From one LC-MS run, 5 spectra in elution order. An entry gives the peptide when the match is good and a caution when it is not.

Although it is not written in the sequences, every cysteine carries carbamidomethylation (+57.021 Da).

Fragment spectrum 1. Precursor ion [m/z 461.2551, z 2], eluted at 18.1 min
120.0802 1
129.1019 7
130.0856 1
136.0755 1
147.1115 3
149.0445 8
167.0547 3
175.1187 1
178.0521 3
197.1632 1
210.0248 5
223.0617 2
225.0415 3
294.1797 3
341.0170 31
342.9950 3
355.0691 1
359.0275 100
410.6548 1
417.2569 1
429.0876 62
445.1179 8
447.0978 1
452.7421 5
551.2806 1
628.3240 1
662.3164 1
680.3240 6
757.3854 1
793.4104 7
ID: KLEQEFK
Confidence: 90%
Other possibilities: -
Modified residues: none
Precursor error: -1.2 ppm
Bonds covered: 5 of 6
Order taken from the database: Q4-E5
Peaks accounted for:
147.1115 → y1
294.1797 → y2
551.2806 → y4
680.3240 → y5
793.4104 → y6
628.3240 → b5
129.1019 → y1-18
130.0856 → y1-17
662.3164 → y5-18
757.3854 → b6-18
452.7421 → precursor-17(2+)
120.0802 → imm F

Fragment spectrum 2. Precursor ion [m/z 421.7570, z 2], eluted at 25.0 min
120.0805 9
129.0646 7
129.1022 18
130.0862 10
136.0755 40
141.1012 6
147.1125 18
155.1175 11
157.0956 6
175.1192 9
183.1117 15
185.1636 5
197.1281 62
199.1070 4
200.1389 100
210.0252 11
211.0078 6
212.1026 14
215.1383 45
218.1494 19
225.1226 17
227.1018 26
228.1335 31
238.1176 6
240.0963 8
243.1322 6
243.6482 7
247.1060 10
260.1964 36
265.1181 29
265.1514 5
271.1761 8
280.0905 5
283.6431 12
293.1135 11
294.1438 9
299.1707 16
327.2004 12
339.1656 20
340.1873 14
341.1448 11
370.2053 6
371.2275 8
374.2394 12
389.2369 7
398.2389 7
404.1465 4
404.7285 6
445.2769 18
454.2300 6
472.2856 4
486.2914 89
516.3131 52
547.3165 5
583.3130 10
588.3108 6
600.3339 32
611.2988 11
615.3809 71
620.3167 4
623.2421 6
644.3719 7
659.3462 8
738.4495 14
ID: NLVAAGVAK
Confidence: 90%
Other possibilities: -
Modified residues: none
Precursor error: -3.2 ppm
Bonds covered: 6 of 8
Order taken from the database: N1-L2, G6-V7
Peaks accounted for:
147.1125 → y1
218.1494 → y2
374.2394 → y4
445.2769 → y5
516.3131 → y6
615.3809 → y7
228.1335 → b2
327.2004 → b3
398.2389 → b4
129.1022 → y1-18
130.0862 → y1-17
200.1389 → a2
299.1707 → internal VAAG

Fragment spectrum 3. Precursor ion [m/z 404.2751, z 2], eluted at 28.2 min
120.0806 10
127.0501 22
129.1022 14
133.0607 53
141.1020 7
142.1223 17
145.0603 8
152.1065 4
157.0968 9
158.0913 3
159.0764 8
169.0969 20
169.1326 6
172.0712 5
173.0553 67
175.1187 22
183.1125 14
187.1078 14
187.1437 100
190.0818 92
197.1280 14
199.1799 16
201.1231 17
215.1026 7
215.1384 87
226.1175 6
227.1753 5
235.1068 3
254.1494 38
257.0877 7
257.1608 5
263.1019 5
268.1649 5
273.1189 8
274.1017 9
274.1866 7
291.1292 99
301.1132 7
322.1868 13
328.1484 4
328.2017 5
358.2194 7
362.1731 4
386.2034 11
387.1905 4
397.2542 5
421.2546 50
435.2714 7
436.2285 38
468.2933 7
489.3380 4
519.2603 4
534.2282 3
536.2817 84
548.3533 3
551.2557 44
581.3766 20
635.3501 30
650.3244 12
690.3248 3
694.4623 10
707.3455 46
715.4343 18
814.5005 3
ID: ILIAHLK
Confidence: 70%
Other possibilities: none of these - 30%
Peaks accounted for:
397.2542 → y3
468.2933 → y4
581.3766 → y5
694.4623 → y6
227.1753 → b2
548.3533 → b5
129.1022 → y1-18
199.1799 → a2

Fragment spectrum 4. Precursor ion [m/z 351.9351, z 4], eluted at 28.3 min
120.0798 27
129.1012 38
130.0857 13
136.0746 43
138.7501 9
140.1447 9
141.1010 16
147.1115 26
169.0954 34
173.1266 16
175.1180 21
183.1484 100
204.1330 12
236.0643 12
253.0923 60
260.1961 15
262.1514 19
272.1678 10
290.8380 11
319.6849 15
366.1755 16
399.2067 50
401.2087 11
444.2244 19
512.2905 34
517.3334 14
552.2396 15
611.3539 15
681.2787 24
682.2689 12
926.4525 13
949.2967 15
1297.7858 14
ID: LDHLGEEVLHSR
Confidence: 98%
Other possibilities: -
Modified residues: none
Precursor error: -3.1 ppm
Bonds covered: 7 of 11
Order taken from the database: L1-H3, G5-E7
Peaks accounted for:
175.1180 → y1
262.1514 → y2
399.2067 → y3
512.2905 → y4
611.3539 → y5
926.4525 → y8
366.1755 → b3

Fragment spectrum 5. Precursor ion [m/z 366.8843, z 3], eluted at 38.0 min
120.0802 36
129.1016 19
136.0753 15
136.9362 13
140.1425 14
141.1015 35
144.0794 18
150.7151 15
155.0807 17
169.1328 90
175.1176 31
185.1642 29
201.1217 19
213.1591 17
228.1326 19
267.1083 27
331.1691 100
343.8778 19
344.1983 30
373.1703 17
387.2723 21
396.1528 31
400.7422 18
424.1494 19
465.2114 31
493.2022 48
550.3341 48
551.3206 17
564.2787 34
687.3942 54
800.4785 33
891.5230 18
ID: AGGILHYVLR
Confidence: 90%
Other possibilities: -
Modified residues: none
Precursor error: -3.2 ppm
Bonds covered: 5 of 9
Order taken from the database: A1-I4, V8-L9
Peaks accounted for:
175.1176 → y1
387.2723 → y3
550.3341 → y4
687.3942 → y5
344.1983 → y5(2+)
800.4785 → y6
400.7422 → y6(2+)
228.1326 → internal GGI
136.0753 → imm Y

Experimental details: The proteins had been digested by trypsin. Instrument = LTQ Orbitrap Elite; fragmentation = HCD.